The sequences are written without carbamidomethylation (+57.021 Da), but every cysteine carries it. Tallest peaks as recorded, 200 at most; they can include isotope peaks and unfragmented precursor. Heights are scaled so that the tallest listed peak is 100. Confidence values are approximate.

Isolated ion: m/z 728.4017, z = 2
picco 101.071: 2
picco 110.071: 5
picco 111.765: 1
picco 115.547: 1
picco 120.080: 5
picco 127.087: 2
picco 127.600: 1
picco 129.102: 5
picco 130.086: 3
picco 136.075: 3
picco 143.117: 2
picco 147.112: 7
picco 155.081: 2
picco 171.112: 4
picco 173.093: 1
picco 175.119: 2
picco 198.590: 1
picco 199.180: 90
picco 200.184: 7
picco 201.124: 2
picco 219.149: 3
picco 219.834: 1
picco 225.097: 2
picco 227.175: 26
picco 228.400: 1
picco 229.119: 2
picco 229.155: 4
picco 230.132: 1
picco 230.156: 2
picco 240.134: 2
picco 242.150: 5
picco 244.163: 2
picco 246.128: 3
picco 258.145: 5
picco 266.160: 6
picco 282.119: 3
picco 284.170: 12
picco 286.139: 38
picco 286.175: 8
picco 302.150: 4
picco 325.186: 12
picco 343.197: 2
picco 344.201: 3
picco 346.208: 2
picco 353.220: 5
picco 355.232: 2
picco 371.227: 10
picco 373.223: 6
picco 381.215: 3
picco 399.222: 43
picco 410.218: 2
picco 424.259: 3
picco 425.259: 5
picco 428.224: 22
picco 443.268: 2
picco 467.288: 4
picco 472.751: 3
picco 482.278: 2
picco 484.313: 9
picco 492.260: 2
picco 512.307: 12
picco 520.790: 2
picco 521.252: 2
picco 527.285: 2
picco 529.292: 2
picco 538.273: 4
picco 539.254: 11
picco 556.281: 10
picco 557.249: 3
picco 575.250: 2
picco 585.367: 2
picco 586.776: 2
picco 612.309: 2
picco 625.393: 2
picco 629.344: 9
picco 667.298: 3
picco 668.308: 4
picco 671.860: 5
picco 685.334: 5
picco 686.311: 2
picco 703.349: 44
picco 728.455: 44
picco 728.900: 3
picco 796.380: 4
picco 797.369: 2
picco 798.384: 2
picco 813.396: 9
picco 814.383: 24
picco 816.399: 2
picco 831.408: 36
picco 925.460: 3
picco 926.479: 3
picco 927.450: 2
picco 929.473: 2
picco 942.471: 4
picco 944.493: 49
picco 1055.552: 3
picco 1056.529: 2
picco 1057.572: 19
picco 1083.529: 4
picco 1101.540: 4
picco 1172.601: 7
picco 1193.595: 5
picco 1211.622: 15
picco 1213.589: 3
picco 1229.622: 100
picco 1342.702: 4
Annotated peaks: 1229.62 (y11) | 199.18 (a2) | 944.49 (y8) | 703.35 (y6) | 399.22 (b4) | 286.14 (int IGD) | 831.41 (y7) | 227.18 (b2) | 814.38 (y7-NH3) | 428.22 (y4) | 1057.57 (y9) | 1211.62 (y11-H2O) | 284.17 (y2) | 512.31 (b5) | 539.25 (y5-NH3) | 371.23 (a4) | 556.28 (y5) | 484.31 (a5) | 813.40 (y7-H2O) | 1172.60 (y10) | 200.18 (a2 iso1) | 147.11 (y1) | 266.16 (y2-H2O) | 129.10 (y1-H2O) | 671.86 (y12++) | 110.07 (immonium H) | 242.15 (int LQ) | 685.33 (y6-H2O) | 120.08 (immonium F) | 538.27 (y5-H2O) | 171.11 (int IG) | 1342.70 (y12) | 926.48 (y8-H2O) | 381.22 (b4-H2O) | 130.09 (y1-NH3) | 282.12 (int GSH) | 472.75 (y8++) | 355.23 (int LLQ) | 201.12 (int DL-CO) | 410.22 (y4-H2O) | 101.07 (immonium Q) | 143.12 (int IG-CO) | 529.29 (y9++) | 625.39 (b6) | 229.12 (int DL) | 225.10 (int SH)
Candidate: IIGDLLQFQGSHK
Probability: 99%
Modified residues: none
Theoretical neutral mass: 1454.7882 Da
Precursor error: +0.5 ppm
Explained intensity: 76%
Backbone bonds with an ion: 11 of 12
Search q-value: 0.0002

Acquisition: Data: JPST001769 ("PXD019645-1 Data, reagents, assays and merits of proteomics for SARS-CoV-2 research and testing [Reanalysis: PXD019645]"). Digestion enzyme: trypsin. Note that the instrument was Orbitrap Fusion Lumos.